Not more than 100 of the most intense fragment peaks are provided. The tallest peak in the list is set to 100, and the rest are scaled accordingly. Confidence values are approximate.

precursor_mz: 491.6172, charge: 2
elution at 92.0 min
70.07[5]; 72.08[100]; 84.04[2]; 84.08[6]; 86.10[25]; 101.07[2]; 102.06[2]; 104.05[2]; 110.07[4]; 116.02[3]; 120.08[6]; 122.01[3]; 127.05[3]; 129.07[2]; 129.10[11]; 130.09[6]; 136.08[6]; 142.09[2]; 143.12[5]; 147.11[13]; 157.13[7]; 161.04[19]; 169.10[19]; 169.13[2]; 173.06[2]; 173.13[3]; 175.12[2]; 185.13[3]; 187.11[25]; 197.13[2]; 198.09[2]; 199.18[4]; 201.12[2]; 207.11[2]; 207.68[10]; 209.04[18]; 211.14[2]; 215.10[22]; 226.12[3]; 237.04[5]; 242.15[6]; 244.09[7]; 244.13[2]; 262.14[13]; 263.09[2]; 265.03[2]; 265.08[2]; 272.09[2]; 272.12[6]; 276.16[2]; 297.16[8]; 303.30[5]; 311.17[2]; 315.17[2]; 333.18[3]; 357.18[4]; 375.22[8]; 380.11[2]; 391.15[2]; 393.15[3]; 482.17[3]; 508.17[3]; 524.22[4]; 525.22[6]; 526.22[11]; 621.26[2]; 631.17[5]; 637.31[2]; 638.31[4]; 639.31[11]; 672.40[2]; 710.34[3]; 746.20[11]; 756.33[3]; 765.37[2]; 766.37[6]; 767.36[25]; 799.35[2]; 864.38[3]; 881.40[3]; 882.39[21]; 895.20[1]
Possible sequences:
* SC(+45.99)DC(+45.99)C(+45.99)GEK (prob. 90%)
Modifications: methylthio (MMTS) blocking on C2, methylthio (MMTS) blocking on C4 and methylthio (MMTS) blocking on C5; Molecular formula: C32H55N9O14S6; Calculated mass: 981.2193 Da; Precursor mass error: +0.6 ppm; Share of listed intensity explained: 16%; Protein: Telomere-associated protein RIF1 (Rif1, Q6PR54); Location: 1705-1712; Organism: Mus musculus; Neutral mass: 981.220 Da
Fragment assignments: 84.04: immonium E-H2O, 84.08: immonium K-NH3, 102.06: immonium E, 129.10: y1-H2O, 130.09: y1-NH3, 147.11: y1, 209.04: a2, 237.04: b2, 276.16: y2, 315.17: y3-H2O, 333.18: y3, 482.17: y4, 631.17: y5, 746.20: y6, 895.20: y7
Further peaks fit a co-eluting peptide: VDGALC(+45.99)LDK (2+, m/z 490.23): 215.10: b2, 262.14: y2, 272.12: b3, 375.22: y3, 524.22: y4, 637.31: y5, 765.37: y7

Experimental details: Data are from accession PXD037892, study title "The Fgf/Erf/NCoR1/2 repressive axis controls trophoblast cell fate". This one is from Mus musculus. The study asks how Fgf/Erk signalling inhibition in mouse trophoblast stem cells turns the repressor Erf into a partner of the NCoR1/2 co-repressor complex to drive differentiation. Flag-tagged Erf or Tbl1x was pulled down from nuclear extracts of PD0325901-treated cells and interactors were identified by mass spectrometry. These two runs are Tbl1x-3xFlag pull-downs after PD treatment. Recorded for this sample: strain: TSGFP trophoblast stem cell line; material: trophoblast stem cells; genotype: Tbl1x-3xFlag overexpression; treatment: PD0325901; dose: 3 µM; extract: anti-FLAG co-immunoprecipitation of nuclear extract, on-bead digest; method: Q Exactive HF. Protein digestion was performed with trypsin. Fragmentation = HCD.